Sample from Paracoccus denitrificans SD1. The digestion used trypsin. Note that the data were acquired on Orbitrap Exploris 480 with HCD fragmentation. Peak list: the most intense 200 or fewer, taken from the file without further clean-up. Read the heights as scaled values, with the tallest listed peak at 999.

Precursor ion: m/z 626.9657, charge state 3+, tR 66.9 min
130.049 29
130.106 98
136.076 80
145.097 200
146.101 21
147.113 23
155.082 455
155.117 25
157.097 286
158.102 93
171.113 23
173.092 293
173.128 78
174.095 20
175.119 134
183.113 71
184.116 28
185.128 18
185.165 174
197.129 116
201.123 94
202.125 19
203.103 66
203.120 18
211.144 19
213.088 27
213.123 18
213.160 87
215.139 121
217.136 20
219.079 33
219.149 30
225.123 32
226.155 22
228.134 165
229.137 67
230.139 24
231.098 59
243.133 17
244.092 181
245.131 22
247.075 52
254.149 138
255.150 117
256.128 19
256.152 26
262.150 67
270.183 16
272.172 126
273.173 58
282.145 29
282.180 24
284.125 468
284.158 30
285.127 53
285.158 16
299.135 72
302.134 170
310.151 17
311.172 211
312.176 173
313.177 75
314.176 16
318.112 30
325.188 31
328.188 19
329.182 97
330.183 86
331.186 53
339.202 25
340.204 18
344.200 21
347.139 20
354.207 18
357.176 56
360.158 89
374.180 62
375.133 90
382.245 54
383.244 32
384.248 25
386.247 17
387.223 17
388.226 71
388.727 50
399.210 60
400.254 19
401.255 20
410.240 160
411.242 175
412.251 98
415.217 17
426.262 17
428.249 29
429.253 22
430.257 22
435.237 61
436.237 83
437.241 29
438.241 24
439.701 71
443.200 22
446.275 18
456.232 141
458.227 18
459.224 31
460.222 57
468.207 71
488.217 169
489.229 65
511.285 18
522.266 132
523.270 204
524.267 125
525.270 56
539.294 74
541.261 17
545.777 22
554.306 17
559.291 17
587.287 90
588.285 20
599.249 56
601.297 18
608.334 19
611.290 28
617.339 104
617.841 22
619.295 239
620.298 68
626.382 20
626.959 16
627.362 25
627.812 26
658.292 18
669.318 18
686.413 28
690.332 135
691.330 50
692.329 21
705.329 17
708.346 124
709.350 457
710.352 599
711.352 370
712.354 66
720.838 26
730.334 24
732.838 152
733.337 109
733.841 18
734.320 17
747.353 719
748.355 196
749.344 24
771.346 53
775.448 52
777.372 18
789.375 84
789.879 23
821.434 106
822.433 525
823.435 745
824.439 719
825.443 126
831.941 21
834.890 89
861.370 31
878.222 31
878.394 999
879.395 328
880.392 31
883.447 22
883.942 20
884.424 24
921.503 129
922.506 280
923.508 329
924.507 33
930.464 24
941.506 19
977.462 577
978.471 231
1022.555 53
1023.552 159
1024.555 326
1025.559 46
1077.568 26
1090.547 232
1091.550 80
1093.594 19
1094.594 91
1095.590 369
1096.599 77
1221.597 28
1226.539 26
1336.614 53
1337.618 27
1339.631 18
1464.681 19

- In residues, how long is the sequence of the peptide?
  Residues: 18.

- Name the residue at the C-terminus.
  Arginine, written R.

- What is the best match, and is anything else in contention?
  ATEIGADMLVMGAYGHSR (prob. 99%)

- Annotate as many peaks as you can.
  y8 (878.39); y7 (747.35); y9 (977.46); b3-H2O (284.13); b2-H2O (155.08); y8 M+1 (879.40); b2 (173.09); y5 (619.30); y10 (1090.55); y9 M+1 (978.47); a2 (145.10); y7 M+1 (748.36); internal GAD (244.09); b3 (302.13); y14++ (732.84); y4 (456.23); y6 (690.33); y1 (175.12); y14++ M+1 (733.34); internal GADM (375.13); internal DML (360.16); y15++ (789.38); y10 M+1 (1091.55); Y immonium (136.08); y8++ (439.70); y5 M+1 (620.30); y2 (262.15); y7++ (374.18); y3 (399.21); internal IGAD (357.18); y12 (1336.61); b3-H2O M+1 (285.13); y6 M+1 (691.33); y8 M+2 (880.39); y8-NH3 (861.37); internal DMLV (459.22); internal ADM (318.11); y11 (1221.60); y12 M+1 (1337.62); y7-NH3 (730.33); b9-H2O (884.42); y15++ M+1 (789.88); y10++ (545.78); a2 M+1 (146.10); y6 M+2 (692.33); internal MLV (344.20); b2 M+1 (174.10); y14 (1464.68); y14++ M+2 (733.84); a4 (387.22); b4 (415.22); y5++ (310.15)

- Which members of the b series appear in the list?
  b2, b3 and b4.

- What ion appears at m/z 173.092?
  mz=173.092; ion=b2; description=the first 2 residues (AT), charge 1+

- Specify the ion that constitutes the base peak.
  The peak at m/z 878.394 comes from y8, that is, the last 8 residues (MGAYGHSR), charge 1+.

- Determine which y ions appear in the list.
  y1, y2, y3, y4, y5, y6, y7, y8, y9, y10, y11, y12, y14 and y15.